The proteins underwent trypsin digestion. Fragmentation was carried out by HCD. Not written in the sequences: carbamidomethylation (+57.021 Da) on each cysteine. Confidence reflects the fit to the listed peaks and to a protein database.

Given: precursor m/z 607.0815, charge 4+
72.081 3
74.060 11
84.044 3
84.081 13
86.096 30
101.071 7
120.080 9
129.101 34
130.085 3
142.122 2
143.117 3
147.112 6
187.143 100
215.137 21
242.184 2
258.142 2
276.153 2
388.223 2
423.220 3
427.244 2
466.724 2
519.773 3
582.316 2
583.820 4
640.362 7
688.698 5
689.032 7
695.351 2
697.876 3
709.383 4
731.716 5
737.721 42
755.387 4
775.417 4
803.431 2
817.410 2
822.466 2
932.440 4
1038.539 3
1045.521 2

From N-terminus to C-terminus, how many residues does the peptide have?
Residues: 21.

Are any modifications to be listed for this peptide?
Nope.

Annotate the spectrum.
147.112 y1, 74.060 y1(2+), 276.153 y2, 423.220 y3, 709.383 y6, 822.466 y7, 1038.539 y9, 519.773 y9(2+), 583.820 y10(2+), 640.362 y11(2+), 427.244 y11(3+), 697.876 y12(2+), 755.387 y13(2+), 688.698 y18(3+), 737.721 y19(3+), 775.417 y20(3+), 215.137 b2, 803.431 b7, 129.101 y1-H2O, 130.085 y1-NH3, 258.142 y2-H2O, 187.143 a2, 242.184 LK internal, 84.044 immonium E-H2O, 84.081 immonium K-NH3, 86.096 immonium L/I, 120.080 immonium F, 689.032 y18(3+) M+1

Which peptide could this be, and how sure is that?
{"TLFGRDLLDDLKSELTGKFEK": "99%"}

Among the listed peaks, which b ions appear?
b2 and b7.

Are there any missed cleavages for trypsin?
3, after R5, K12 and K18.

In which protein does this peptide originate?
Annexin A5 (ANXA5, P08758), residues 59 to 79.